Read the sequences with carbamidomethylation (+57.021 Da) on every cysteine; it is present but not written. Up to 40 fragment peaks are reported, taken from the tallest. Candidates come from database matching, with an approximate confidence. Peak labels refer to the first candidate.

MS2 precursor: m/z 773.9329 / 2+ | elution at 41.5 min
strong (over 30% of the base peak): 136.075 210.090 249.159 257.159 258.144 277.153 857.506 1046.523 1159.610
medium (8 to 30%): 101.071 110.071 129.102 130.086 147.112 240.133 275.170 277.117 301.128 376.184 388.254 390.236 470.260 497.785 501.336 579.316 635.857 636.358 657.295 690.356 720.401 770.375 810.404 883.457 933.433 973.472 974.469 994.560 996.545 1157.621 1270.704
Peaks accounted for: 147.112 (y1 +K); 275.170 (y2 +Q); 388.254 (y3 +I); 501.336 (y4 +L); 857.506 (y7 +NEI); 994.560 (y8 +H); 497.785 (y8(2+)); 1157.621 (y9 +Y); 579.316 (y9(2+)); 1270.704 (y10 +I); 635.857 (y10(2+)); 277.153 (b2 +YI); 390.236 (b3 +I); 690.356 (b5 +YH); 933.433 (b7 +NE); 1046.523 (b8 +I); 1159.610 (b9 +L); 129.102 (y1-H2O); 130.086 (y1-NH3); 257.159 (y2-H2O); 258.144 (y2-NH3); 249.159 (a2); 301.128 (internal-YH); 470.260 (internal-NEIL); 101.071 (imm Q); 110.071 (imm H); 136.075 (imm Y)
Ranking:
#1 YIIYHNEILIQK	99%
PTMs: none; Calculated mass: 1545.8555 Da; Error: -2.8 ppm; From protein: ZP domain-containing protein-like isoform X1 (LOC116301747, A0A6P8IIX6); Protein positions: 390-401; Precursor neutral mass: 1545.851 Da; Stretches of unproven order: Y1-I2, N6-E7

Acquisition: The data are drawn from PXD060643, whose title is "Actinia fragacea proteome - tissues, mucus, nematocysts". The material is from Actinia fragacea. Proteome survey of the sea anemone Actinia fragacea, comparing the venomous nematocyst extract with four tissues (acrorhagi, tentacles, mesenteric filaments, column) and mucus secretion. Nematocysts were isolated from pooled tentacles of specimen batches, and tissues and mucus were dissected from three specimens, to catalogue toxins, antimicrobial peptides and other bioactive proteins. Sample details: extract: SDT buffer protein extract, trypsin digest. Digestion enzyme: trypsin. The mass spectrometer used for acquisition was Q Exactive HF.